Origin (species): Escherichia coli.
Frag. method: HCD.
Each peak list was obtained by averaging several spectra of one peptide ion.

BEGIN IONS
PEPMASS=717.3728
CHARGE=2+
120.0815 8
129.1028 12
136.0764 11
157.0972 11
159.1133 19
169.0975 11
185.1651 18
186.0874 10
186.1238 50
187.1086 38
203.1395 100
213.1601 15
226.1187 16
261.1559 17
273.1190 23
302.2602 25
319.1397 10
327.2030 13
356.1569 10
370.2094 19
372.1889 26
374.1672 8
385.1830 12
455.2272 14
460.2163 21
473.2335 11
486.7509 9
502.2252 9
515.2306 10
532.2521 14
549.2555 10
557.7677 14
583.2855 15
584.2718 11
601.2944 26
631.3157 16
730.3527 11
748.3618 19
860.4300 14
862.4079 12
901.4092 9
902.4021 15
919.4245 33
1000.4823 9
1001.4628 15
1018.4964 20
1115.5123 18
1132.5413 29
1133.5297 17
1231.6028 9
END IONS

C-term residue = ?
Alanine (A).

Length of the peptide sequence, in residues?
Its length is 14 residues.

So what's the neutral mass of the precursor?
Computed: 1432.731 Da. Method: (m/z − 1.00728) × 2.

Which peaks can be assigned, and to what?
203.1395 = y2+; 187.1086 = b2+; 372.1889 = b4+; 473.2335 = b5+; 601.2944 = b6+; 748.3618 = b7+; 862.4079 = b8+; 919.4245 = b9+; 1018.4964 = b10+; 1132.5413 = b11+; 1231.6028 = b12+; 169.0975 = b2-H2O+; 226.1187 = b3-H2O+; 455.2272 = b5-H2O+; 583.2855 = b6-H2O+; 584.2718 = b6-NH3+; 730.3527 = b7-H2O+; 901.4092 = b9-H2O+; 902.4021 = b9-NH3+; 1000.4823 = b10-H2O+; 1001.4628 = b10-NH3+; 1115.5123 = b11-NH3+; 159.1133 = a2+; 129.1028 = int GV-CO; 157.0972 = int GV; 185.1651 = int VL-CO; 186.0874 = int GQ; 213.1601 = int VL; 273.1190 = int SGQ; 319.1397 = int FNG; 327.2030 = int NVL; 370.2094 = int GVNV; 374.1672 = int SGQT; 385.1830 = int NGVN; 120.0815 = imm(F); 1133.5297 = b11+ M+1

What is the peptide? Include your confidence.
VSGQTQFNGVNVLA
Probability: 0.99

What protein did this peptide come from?
Flagellin (fliC, P04949), residues 126 to 139.

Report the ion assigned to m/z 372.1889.
Identity of m/z 372.1889: b4+ - the first 4 residues (VSGQ), charge 1+.

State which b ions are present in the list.
b2, b4, b5, b6, b7, b8, b9, b10, b11 and b12.